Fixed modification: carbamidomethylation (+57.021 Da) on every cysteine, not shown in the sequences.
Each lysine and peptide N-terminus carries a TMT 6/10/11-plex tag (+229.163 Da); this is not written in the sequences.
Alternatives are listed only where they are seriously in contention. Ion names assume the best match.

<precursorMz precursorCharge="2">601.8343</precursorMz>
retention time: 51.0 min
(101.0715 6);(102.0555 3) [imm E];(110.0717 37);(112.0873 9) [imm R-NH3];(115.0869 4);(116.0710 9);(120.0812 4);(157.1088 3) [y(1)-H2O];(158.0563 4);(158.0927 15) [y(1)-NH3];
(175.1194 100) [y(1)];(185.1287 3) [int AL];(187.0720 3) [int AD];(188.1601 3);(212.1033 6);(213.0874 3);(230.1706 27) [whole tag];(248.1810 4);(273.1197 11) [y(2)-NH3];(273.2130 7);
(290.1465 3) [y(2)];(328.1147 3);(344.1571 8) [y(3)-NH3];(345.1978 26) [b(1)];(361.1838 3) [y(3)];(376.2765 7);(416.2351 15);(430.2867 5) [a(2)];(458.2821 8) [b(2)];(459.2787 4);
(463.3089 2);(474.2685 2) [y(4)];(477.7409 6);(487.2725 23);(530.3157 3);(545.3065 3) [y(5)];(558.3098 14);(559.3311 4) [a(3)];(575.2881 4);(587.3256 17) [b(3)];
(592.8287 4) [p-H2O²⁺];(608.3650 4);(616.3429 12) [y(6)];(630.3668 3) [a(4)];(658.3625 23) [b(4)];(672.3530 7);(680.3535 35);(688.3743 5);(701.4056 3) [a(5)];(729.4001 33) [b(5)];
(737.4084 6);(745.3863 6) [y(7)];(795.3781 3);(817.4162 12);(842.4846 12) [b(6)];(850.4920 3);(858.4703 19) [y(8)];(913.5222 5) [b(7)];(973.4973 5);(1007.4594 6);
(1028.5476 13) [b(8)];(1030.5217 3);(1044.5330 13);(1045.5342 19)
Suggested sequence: DLEAALADR - 0.99
Molecular formula: C48[13C]4H88N13[15N]O18 | Theoretical neutral mass: 1201.6506 Da | Intensity explained: 57% | Backbone bonds with an ion: 8 of 8 | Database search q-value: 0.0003 | From protein: MICOS complex subunit MIC60 (IMMT, I3KLN2) | Organism: Oreochromis niloticus

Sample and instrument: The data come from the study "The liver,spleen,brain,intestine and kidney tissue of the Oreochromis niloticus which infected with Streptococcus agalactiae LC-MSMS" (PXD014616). Sample organism: Oreochromis niloticus niloticus. Sample details: fraction: 5. Digest: trypsin. Fragment spectra were generated by HCD and measured on Q Exactive.